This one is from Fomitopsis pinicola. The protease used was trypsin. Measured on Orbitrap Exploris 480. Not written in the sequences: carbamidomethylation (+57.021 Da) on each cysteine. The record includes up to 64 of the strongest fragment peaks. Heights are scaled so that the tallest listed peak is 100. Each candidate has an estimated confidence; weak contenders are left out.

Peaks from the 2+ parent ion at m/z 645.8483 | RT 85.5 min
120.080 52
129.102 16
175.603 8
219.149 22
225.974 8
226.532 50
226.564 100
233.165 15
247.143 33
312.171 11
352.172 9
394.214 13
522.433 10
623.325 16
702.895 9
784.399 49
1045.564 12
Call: FVFIPYVYSR
Estimated confidence: probable
Theoretical neutral mass: 1289.6808 Da; Precursor error: +0.9 ppm; Matched intensity: 39%; Measured neutral mass: 1289.682 Da; Residues whose order the peaks leave open: F1-V2, P5-R10
Peak assignments: immonium F at 120.080, y6 at 784.399, b2 at 247.143, a2 at 219.149, b3 at 394.214